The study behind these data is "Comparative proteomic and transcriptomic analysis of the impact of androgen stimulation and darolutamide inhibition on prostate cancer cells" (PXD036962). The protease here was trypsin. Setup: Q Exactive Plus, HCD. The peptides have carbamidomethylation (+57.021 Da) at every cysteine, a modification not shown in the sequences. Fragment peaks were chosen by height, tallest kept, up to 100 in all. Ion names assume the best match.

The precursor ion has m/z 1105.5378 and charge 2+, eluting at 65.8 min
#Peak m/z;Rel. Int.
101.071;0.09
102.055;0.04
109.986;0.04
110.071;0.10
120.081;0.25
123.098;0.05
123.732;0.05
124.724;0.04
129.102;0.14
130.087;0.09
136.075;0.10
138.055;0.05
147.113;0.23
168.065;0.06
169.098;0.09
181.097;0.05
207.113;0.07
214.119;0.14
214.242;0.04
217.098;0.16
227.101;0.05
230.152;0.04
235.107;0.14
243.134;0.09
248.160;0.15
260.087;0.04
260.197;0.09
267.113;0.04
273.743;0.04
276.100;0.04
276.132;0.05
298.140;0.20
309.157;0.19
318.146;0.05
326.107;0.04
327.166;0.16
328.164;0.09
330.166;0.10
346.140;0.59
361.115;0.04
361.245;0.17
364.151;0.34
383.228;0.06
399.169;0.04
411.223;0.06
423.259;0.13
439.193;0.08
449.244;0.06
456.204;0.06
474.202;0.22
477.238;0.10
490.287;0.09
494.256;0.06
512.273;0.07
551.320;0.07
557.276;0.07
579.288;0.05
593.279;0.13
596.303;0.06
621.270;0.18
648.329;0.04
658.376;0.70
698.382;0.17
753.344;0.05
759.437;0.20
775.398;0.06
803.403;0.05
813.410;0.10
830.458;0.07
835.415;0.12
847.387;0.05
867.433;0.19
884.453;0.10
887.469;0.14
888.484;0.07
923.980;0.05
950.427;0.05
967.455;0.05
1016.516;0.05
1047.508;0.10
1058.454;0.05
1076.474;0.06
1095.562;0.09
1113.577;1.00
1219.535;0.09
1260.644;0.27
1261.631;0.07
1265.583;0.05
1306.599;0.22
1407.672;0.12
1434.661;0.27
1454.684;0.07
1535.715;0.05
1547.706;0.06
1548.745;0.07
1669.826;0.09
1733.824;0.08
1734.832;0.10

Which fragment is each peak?
imm Q 101.071; imm E 102.055; imm F 120.081; y1-H2O 129.102; y1-NH3 130.087; y1 147.113; int PA 169.098; a2 207.113; b2-H2O 217.098; int PE 227.101; y2-H2O 230.152; b2 235.107; int EL 243.134; y2 248.160; int QM[Oxidation] 276.100; int PAE 298.140; int PTQ-H2O 309.157; int PTQ 327.166; int SEL 330.166; b3-H2O 346.140; y3 361.245; b3 364.151; int PAEI 411.223; int PTQM[Oxidation] 474.202; b4 477.238; y4 490.287; int PAEIT 512.273; int PTQM[Oxidation]F 621.270; y6 658.376; y7 759.437; a7 775.398; b7 803.403; y8 830.458; y16²⁺ 867.433; y9 887.469; y17²⁺ 923.980; b8 950.427; y10 1016.516; y11-H2O 1095.562; y11 1113.577; y12 1260.644; y13 1407.672; y14 1535.715; y16 1733.824; y16 iso1 1734.832

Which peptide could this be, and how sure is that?
FSELPTQM[Oxidation]FPEGATPAEITK (confidence 0.99)

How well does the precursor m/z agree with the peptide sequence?
The m/z calculates to 1105.5379, so the error is -0.1 ppm.

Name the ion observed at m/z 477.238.
Peak m/z 477.238 -> b4: the first 4 residues (FSEL), charge 1+.

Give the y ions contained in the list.
y1, y2, y3, y4, y6, y7, y8, y9, y10, y11, y12, y13, y14, y16 and y17.

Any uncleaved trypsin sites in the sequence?
None.